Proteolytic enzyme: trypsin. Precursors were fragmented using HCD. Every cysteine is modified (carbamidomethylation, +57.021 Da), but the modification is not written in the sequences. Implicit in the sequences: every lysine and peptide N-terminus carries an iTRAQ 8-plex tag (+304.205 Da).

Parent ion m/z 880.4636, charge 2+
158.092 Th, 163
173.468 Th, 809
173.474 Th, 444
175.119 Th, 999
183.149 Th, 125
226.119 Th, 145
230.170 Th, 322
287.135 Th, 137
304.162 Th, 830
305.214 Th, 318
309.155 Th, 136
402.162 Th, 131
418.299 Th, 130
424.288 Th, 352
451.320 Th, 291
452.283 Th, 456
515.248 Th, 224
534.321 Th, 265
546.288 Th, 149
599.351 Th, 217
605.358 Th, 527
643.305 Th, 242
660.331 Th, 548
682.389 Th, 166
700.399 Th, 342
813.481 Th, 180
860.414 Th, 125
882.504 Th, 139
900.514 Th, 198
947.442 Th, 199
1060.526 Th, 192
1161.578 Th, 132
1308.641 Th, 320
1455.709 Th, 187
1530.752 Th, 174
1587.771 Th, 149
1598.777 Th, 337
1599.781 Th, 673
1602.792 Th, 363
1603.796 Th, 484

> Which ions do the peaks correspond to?
158.092  y(1)-NH3
175.119  y(1)
287.135  y(2)-NH3
304.162  y(2)
305.214  cleaved tag
402.162  internal-SAEN
424.288  a(1)
452.283  b(1)
546.288  y(4)
599.351  b(2)
643.305  y(5)-NH3
660.331  y(5)
682.389  b(3)-H2O
700.399  b(3)
813.481  b(4)
860.414  y(7)
882.504  b(5)-H2O
900.514  b(5)
947.442  y(8)
1060.526  y(9)
1161.578  y(10)
1308.641  y(11)

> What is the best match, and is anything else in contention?
FFTLSAENIEER [0.99]

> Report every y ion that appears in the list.
y1, y2, y4, y5, y7, y8, y9, y10 and y11.

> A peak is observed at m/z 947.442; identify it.
The ion observed at m/z 947.442 is y(8). It represents the last 8 residues (SAENIEER), charge 1+.

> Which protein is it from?
Proteasome subunit alpha type-1 (SCL1, P21243), residues 233 to 244.

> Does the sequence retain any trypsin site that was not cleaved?
No, none.